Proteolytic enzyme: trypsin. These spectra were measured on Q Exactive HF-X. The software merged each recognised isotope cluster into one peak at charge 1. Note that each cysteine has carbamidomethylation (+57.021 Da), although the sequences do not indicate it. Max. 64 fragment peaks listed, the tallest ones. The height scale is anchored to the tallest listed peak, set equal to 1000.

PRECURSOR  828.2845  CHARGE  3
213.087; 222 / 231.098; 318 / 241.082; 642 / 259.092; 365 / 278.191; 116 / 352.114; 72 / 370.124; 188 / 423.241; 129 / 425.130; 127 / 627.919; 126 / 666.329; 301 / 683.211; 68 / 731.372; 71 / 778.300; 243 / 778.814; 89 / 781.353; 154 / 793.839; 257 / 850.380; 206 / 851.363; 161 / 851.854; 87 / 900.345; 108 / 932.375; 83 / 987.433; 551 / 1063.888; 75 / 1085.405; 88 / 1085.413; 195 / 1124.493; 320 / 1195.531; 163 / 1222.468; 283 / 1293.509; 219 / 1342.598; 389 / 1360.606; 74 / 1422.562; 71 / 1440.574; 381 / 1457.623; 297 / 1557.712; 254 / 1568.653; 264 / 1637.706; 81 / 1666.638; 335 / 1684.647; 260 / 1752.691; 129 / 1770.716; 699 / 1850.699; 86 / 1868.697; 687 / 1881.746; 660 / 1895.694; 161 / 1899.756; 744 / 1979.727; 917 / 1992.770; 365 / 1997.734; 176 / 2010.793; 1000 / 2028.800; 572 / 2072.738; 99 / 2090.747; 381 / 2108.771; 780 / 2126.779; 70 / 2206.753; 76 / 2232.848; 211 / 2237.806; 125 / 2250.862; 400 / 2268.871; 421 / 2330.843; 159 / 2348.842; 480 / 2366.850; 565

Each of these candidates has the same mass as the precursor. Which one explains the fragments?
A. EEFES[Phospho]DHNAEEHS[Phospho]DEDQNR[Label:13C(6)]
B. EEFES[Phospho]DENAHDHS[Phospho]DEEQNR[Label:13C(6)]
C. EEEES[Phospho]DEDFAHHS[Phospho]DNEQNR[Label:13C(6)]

Answer: C, EEEES[Phospho]DEDFAHHS[Phospho]DNEQNR[Label:13C(6)]. b and y ions that find a matching peak: 3 for A, 3 for B and 11 for C.

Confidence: 0.99
Fragment assignments: 1868.697 y15-H3PO4+ | 241.082 b2-H2O+ | 987.433 y8-H3PO4+ | 1342.598 y11-H3PO4+ | 1440.574 y11+ | 259.092 b2+ | 1666.638 y13-H2O+ | 1124.493 y9-H3PO4+ | 231.098 a2+ | 666.329 y5+ | 1457.623 y12-H3PO4+ | 1222.468 y9+ | 1684.647 y13+ | 793.839 y13-H3PO4++ | 778.300 y12++ | 1293.509 y10+ | 850.380 y7-H3PO4+ | 1085.413 y8+ | 370.124 b3-H2O+ | 1997.734 y16-H3PO4+ | 1195.531 y10-H3PO4+ | 781.353 y6+ | 423.241 y3+ | 900.345 y14++ | 2206.753 y17-H2O+ | 1063.888 y17-H3PO4++ | 1422.562 y11-H2O+ | 2126.779 y17-H3PO4+